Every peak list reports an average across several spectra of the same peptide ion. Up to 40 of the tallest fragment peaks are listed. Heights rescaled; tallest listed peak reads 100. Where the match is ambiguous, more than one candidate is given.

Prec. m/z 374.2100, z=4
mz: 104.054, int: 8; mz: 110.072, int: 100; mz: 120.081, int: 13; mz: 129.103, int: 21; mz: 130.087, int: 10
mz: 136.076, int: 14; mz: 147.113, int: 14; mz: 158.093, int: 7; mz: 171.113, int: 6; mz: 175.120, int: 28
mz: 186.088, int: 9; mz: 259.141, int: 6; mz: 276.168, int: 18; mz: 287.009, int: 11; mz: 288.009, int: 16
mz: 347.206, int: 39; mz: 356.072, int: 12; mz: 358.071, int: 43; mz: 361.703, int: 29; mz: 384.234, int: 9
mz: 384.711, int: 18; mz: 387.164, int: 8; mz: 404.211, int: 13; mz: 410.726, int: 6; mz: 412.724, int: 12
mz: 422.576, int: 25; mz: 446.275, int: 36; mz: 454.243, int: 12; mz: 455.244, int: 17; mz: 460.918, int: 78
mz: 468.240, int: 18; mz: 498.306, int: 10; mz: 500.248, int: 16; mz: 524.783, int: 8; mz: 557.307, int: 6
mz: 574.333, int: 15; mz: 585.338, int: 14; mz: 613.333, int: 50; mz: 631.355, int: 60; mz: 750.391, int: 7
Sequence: IDDRLIHGQVATR (prob. 99%)
Mods: none | Molecular formula: C63H108N22O20 | Monoisotopic mass: 1492.8110 Da | Intensity explained: 67% | Source protein: PTS system mannose-specific EIIAB component (manX, P69797) | Taxon: Escherichia coli
Ions assigned: y1 (175.120), y2 (276.168), y3 (347.206), y4 (446.275), y5 (574.333), y6 (631.355), y7++ (384.711), y10+++ (384.234), y11+++ (422.576), y12+++ (460.918), b4 (500.248), b5 (613.333), b9++ (524.783), y1-NH3 (158.093), y2-NH3 (259.141), y5-NH3 (557.307), a5 (585.338), VA internal (171.113), GQ internal (186.088), DDR internal (387.164), DRLI internal (498.306), Imm-H (110.072)

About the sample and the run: This one is from Escherichia coli. These are HCD spectra.